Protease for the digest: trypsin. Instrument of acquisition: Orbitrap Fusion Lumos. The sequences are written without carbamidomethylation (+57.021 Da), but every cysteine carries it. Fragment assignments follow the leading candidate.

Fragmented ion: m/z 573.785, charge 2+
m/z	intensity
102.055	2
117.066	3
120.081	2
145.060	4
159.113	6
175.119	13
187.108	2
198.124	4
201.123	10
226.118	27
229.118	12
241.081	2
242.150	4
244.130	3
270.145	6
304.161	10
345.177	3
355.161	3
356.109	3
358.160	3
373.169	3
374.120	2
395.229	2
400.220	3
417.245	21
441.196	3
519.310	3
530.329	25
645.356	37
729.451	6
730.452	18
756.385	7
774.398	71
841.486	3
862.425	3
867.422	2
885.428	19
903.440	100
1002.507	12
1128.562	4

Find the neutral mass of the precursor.
By the relation M = (m/z − 1.00728) × 2, M is 1145.555 Da.

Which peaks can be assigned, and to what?
m/z 175.119: y1
m/z 304.161: y2
m/z 417.245: y3
m/z 530.329: y4
m/z 645.356: y5
m/z 774.398: y6
m/z 903.440: y7
m/z 1002.507: y8
m/z 145.060: b2
m/z 244.130: b3
m/z 373.169: b4
m/z 400.220: y3-NH3
m/z 756.385: y6-H2O
m/z 885.428: y7-H2O
m/z 226.118: b3-H2O
m/z 355.161: b4-H2O
m/z 117.066: a2
m/z 345.177: a4
m/z 159.113: int. SV-CO
m/z 187.108: int. SV
m/z 201.123: int. VE-CO
m/z 229.118: int. VE
m/z 356.109: int. EED-H2O
m/z 358.160: int. VEE
m/z 374.120: int. EED
m/z 102.055: immonium E

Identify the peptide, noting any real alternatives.
1. GSVEEDILER [99%]

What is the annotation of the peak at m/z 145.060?
Ion: b2. m/z: 145.060. Corresponds to the first 2 residues (GS), charge 1+.

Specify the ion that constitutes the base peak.
It is y7 at m/z 903.440: the last 7 residues (EEDILER), charge 1+.

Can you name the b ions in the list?
b2, b3 and b4.

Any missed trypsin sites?
No missed sites.